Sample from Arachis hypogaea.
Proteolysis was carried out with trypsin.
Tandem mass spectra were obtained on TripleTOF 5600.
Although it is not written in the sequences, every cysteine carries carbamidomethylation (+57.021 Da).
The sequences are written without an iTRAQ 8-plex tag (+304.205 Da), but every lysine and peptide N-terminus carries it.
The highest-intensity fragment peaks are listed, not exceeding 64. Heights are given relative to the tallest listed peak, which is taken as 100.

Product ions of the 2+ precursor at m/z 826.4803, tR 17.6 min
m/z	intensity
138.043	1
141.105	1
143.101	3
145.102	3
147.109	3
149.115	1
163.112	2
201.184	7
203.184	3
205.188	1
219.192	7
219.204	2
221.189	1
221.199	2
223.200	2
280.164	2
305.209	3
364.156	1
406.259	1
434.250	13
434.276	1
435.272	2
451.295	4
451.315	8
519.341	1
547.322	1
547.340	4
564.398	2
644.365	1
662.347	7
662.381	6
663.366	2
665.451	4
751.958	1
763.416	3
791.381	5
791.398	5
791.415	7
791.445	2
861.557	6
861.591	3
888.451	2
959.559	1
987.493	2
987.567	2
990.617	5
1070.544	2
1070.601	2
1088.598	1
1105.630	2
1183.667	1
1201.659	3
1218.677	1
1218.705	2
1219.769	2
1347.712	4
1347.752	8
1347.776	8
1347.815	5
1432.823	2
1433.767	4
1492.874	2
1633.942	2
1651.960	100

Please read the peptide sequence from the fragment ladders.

For precursor m/z 826.4803 and charge 2+: neutral mass 1650.946 Da.

y-ion ladder, read starting at the C-terminus, from H2O plus a proton (19.018):
y1 451.315: +432.297 = K(+304.21)
y2 564.398: +113.083 = L/I
y3 665.451: +101.053 = T
y5 861.557: +196.106 = a gap that fits P + V (order open)
y6 990.617: +129.060 = E
y7 1105.630: +115.013 = D
y8 1218.705: +113.075 = L/I
Subtract the last y ion from the whole peptide (MH+): 433.25 = E with the terminal +304.21

b series (read from the N-terminus; start 1.007, a proton):
b1 434.250: +433.243 = E with the terminal +304.21
b2 547.340: +113.090 = L/I
b4 791.415: +244.075 = a gap that fits D + E, or M(+15.99) + P (order open)
b5 888.451: +97.036 = P
b 1201.659: +313.208 = an open gap
Step from the final b ion to the whole peptide (MH+ - H2O): 432.28 = K(+304.21)

b 888.451 plus y 665.451 differs from the neutral mass plus two protons by 99.06 = V

The assignment is ELDEPVTLK, and calculation gives its mass as 1650.965 Da. The masses do not tell L from I, so that choice is not read from the ladders.

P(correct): 0.99
Explained peaks:
- 1651.96: prec
- 434.25: b1
- 451.32: y1
- 791.42: b4
- 861.56: y5
- 990.62: y6
- 665.45: y3
- 547.34: b2
- 305.21: intact tag
- 1201.66: b8
- 564.40: y2
- 1218.71: y8
- 1105.63: y7
- 1070.54: b7-H2O
- 888.45: b5
- 406.26: a1
- 1088.60: b7
- 1183.67: b8-H2O
- 519.34: a2
- 644.37: b3-H2O